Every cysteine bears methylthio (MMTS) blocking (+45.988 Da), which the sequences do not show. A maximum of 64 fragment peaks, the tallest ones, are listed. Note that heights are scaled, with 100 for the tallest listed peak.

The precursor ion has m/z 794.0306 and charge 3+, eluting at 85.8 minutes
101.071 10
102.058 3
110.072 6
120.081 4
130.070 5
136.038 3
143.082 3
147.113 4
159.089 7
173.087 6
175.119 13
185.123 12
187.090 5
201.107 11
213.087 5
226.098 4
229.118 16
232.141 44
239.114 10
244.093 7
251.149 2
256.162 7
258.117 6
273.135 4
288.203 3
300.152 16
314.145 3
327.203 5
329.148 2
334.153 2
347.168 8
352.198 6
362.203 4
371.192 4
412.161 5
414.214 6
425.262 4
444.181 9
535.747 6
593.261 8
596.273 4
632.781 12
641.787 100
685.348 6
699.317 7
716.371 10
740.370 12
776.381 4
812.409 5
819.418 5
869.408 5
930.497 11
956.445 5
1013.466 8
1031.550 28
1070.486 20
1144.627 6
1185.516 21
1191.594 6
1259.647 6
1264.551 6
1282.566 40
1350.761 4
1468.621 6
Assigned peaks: 175.119 (y1), 288.203 (y2), 425.262 (y3), 740.370 (y6), 869.408 (y7), 956.445 (y8), 1013.466 (y9), 1070.486 (y10), 535.747 (y10 2+), 1185.516 (y11), 593.261 (y11 2+), 1282.566 (y12), 641.787 (y12 2+), 1468.621 (y14), 229.118 (b2), 300.152 (b3), 371.192 (b4), 1264.551 (y12-H2O), 632.781 (y12-H2O 2+), 596.273 (b6-NH3), 143.082 (AA internal), 213.087 (DP internal), 251.149 (HI internal), 314.145 (AQN internal), 414.214 (NWL internal), 101.071 (imm Q), 110.072 (imm H), 159.089 (imm W)
Match: IDAAQNWLADPN[Deamidated]GGSEGEEHIR
Assignment confidence: high
Formula: C100H150N30O38
Precursor mass error: -1.2 ppm
Bonds covered: 14 of 21
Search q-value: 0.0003
Source protein: Vinculin (VCL, P12003)
Residues: 388-409
Taxon: Gallus gallus
Residues the ladder does not order: I1-D2, Q5-L8, A9-D10, G17-E19

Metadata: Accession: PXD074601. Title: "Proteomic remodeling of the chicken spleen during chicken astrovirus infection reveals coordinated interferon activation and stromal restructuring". Organism(s): Gallus gallus. The study asks how chicken astrovirus infection, linked to white chick syndrome, changes the spleen proteome. Twenty-one-day-old specific-pathogen-free White Leghorn chickens were orally infected with the virus or given PBS, and spleens taken 4 days later were compared by label-free quantitative proteomics and integrated with earlier RNA-seq data. Recorded for this sample: strain: specific-pathogen-free White Leghorn; material: spleen; time: 4 days post-infection. Proteolysis was carried out with trypsin. Which instrument? Q Exactive.